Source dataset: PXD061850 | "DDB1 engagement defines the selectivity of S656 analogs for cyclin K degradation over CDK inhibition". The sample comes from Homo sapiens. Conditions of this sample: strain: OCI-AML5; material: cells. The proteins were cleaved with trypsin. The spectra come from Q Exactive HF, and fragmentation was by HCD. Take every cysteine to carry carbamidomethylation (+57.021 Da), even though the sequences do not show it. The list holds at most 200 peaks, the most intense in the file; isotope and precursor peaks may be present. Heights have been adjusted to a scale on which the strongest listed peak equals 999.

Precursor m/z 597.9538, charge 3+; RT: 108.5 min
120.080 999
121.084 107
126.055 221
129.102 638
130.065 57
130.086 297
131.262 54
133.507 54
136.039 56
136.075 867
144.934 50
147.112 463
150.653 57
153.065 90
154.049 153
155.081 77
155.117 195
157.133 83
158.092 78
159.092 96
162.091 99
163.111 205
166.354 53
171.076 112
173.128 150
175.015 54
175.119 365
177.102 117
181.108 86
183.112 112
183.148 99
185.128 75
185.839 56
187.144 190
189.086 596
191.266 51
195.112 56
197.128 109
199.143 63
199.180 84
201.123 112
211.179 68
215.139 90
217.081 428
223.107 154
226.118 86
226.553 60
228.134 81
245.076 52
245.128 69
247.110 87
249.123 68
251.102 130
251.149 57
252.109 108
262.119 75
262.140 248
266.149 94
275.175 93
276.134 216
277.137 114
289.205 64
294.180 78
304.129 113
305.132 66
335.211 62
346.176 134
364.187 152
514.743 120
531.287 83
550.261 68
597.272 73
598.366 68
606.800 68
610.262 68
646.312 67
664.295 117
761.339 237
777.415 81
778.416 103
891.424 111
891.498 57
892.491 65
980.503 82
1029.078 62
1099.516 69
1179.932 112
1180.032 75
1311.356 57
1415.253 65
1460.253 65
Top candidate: SELSYLAHNLCEIDK
Probability correct: 90%
Share of listed intensity explained: 35%
Bond coverage: 8 of 14
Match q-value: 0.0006
From protein: Cell division cycle protein 23 homolog (CDC23, Q9UJX2)
Organism: Homo sapiens
Measured neutral mass: 1790.840 Da
Peaks accounted for: 129.102: y1-H2O, 130.086: y1-NH3, 136.075: Y immonium, 147.112: y1, 189.086: a2, 217.081: b2, 262.140: y2, 346.176: int(LSY-H2O), 364.187: int(LSY), 514.743: y8++, 550.261: y9++, 606.800: y10++, 664.295: y5, 891.424: y7, 1099.516: y9